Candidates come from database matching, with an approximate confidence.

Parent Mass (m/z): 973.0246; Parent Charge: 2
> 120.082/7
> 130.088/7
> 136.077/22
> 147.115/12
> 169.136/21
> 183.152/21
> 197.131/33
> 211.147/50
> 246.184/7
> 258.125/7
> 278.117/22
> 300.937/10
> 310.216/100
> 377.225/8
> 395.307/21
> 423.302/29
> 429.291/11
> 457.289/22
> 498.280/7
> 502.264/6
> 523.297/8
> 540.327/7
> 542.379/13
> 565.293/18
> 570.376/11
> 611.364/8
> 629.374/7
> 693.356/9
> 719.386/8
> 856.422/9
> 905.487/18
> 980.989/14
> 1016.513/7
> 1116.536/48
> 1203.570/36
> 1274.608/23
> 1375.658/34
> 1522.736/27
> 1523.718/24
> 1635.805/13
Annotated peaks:
- y1, 147.115
- y2, 246.184
- y3, 377.225
- y5, 565.293
- y6, 693.356
- y7, 856.422
- y9, 1116.536
- y10, 1203.570
- y11, 1274.608
- y12, 1375.658
- y13, 1522.736
- y14, 1635.805
- b2, 211.147
- b3, 310.216
- b4, 423.302
- b5, 570.376
- y1-NH3, 130.088
- a2, 183.152
- a4, 395.307
- a5, 542.379
- PV-CO internal, 169.136
- PV internal, 197.131
- PVLF internal, 457.289
- PVLFTA internal, 629.374
- imm. F, 120.082
- imm. Y, 136.077
Proposed peptide: LPVLFTASPYYQGMMVK
Certainty: fairly confident, 90%
Modifications: none
Theoretical neutral mass: 1943.9889 Da
Error: +23.5 ppm
Matched intensity: 79%
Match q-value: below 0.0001
Neutral mass: 1944.035 Da

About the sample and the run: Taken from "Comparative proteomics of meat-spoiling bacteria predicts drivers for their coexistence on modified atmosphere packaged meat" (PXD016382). Sample conditions: material: bacterial cells; medium: meat simulation medium; time: exponential growth phase. Enzyme used for proteolysis: trypsin. Instrument: Q Exactive HF-X; fragmentation: HCD.